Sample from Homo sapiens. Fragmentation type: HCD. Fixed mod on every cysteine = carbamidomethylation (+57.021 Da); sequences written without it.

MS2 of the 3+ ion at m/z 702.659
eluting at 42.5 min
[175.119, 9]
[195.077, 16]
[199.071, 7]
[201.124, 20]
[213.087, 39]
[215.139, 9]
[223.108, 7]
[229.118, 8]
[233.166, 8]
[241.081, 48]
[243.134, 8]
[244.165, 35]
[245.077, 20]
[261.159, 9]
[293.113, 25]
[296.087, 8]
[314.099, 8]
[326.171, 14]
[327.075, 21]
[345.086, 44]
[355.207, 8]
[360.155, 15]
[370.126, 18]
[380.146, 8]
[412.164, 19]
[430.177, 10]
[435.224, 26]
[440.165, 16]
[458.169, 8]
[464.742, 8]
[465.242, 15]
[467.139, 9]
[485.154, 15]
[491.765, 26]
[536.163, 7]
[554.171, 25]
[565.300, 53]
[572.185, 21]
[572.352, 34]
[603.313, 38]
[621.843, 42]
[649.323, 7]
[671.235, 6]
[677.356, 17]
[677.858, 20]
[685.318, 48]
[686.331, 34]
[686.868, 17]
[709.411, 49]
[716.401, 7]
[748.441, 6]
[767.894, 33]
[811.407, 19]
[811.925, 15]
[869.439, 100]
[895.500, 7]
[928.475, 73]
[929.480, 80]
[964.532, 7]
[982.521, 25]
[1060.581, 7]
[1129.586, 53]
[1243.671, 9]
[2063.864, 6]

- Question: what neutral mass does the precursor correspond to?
  Multiplying (m/z − 1.00728) by 3 gives a neutral mass of 2104.955 Da.

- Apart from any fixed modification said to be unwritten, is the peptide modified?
  Yes. The peptide carries the following: cyclisation to pyroglutamate on the N-terminus.

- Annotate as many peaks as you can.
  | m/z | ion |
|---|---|
| 175.12 | y1 |
| 572.35 | y5 |
| 709.41 | y6 |
| 355.21 | y6^2 |
| 869.44 | y7 |
| 435.22 | y7^2 |
| 982.52 | y8 |
| 491.77 | y8^2 |
| 1129.59 | y9 |
| 565.30 | y9^2 |
| 621.84 | y10^2 |
| 767.89 | y12^2 |
| 811.41 | y13^2 |
| 241.08 | b2 |
| 370.13 | b3 |
| 485.15 | b4 |
| 572.19 | b5 |
| 677.36 | y11-H2O^2 |
| 677.86 | y11-NH3^2 |
| 467.14 | b4-H2O |
| 554.17 | b5-H2O |
| 213.09 | a2 |
| 215.14 | int EI-CO |
| 233.17 | int IF-CO |
| 243.13 | int EI |
| 245.08 | int ED |
| 261.16 | int IF |
| 293.11 | int YE |
| 380.15 | int SYE |

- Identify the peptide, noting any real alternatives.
  [Gln->pyro-Glu]-QEEDSYEIFICHANVIR
Chance of being right: 99%

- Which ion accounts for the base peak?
  Identity of m/z 869.439: y7 - the last 7 residues (CHANVIR), charge 1+.